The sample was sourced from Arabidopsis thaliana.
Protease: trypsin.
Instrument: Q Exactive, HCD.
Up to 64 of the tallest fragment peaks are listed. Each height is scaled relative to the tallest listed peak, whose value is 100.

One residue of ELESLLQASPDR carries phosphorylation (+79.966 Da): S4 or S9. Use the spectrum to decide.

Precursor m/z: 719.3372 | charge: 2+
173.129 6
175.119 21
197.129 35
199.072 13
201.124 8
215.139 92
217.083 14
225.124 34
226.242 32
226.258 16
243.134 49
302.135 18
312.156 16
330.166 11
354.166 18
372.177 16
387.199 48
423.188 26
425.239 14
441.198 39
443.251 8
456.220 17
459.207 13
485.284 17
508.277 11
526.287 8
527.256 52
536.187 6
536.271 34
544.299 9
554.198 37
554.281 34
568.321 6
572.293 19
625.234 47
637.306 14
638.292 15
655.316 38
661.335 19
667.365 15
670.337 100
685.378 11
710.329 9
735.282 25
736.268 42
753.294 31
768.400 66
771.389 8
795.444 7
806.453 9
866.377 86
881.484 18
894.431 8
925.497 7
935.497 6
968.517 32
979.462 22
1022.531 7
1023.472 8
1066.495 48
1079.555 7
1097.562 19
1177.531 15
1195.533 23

The site that agrees with y4 at 554.198, y5 at 625.234 and y7 at 866.377 is S9 and not S4. S9 is the site: ELESLLQAS[Phospho]PDR.

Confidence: 99%
Assigned peaks:
ion	m/z
SL-CO internal	173.129
y1	175.119
ES-H2O internal	199.072
SL internal	201.124
a2	215.139
ES internal	217.083
b2-H2O	225.124
b2	243.134
LES-H2O internal	312.156
LES internal	330.166
b3-H2O	354.166
b3	372.177
y3	387.199
b4-H2O	441.198
LESL internal	443.251
y4-H3PO4	456.220
b4	459.207
y5-H3PO4	527.256
y4-H2O	536.187
a5	544.299
y4	554.198
b5-H2O	554.281
b5	572.293
y5	625.234
y6-H3PO4	655.316
b6-H2O	667.365
b6	685.378
prec-H2O²⁺	710.329
y6-H2O	735.282
y6-NH3	736.268
y6	753.294
y7-H3PO4	768.400
y7	866.377
y8-H3PO4	881.484
y9-H3PO4	968.517
y8	979.462
y9	1066.495
y10-H3PO4	1097.562
y10-H2O	1177.531
y10	1195.533